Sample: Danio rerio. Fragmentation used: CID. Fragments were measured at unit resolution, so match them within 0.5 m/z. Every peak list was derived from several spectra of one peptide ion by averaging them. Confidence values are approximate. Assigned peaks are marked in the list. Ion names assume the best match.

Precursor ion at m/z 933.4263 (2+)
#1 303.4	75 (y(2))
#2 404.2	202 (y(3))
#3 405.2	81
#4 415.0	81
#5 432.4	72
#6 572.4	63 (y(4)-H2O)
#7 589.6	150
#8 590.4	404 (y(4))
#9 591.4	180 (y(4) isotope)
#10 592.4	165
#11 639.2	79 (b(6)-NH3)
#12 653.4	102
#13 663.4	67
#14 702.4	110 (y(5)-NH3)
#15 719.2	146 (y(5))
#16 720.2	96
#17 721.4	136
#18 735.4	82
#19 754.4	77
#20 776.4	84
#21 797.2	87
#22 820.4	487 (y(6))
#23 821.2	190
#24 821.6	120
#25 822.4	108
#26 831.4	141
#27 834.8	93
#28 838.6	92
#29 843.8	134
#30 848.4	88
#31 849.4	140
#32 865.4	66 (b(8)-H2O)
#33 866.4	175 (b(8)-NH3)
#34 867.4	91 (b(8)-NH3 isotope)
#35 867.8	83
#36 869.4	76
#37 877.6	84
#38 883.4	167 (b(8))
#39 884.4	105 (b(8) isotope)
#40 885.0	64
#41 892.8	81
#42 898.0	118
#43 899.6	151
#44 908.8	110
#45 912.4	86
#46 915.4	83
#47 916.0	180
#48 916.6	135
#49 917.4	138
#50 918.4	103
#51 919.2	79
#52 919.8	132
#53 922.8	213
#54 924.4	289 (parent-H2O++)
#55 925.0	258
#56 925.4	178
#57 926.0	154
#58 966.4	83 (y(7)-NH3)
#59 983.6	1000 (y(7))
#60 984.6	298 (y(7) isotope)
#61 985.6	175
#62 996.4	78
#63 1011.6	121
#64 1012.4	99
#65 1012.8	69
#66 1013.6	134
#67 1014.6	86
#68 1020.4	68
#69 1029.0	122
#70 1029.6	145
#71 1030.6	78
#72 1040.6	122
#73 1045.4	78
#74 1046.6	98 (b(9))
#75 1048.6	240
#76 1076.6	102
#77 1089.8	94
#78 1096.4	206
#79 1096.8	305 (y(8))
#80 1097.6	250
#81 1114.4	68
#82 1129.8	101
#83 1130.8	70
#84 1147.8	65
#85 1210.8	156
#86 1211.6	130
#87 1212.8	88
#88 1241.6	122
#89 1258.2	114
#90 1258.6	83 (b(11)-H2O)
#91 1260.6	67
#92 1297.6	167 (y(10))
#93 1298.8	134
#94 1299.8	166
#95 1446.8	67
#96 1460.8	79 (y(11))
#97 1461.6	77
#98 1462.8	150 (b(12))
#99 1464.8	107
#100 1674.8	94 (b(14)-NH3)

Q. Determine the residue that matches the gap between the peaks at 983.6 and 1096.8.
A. The distance between the peaks is 113.2, which fits the residue mass of leucine or isoleucine (L/I), 113.1.

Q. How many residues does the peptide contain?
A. 15 residues long.

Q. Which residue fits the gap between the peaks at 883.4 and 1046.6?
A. Spacing 163.2 -> tyrosine (Y), residue mass 163.1.

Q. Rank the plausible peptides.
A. YGGQYSNIYTEWTQR, 99%

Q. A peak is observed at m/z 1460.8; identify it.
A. What appears at m/z 1460.8 is y(11), namely the last 11 residues (YSNIYTEWTQR), charge 1+.

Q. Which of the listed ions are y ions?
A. y2, y3, y4, y5, y6, y7, y8, y10 and y11.

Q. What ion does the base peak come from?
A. The peak at m/z 983.6 belongs to y(7), i.e. the last 7 residues (YTEWTQR), charge 1+.

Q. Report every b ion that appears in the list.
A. b8, b9 and b12.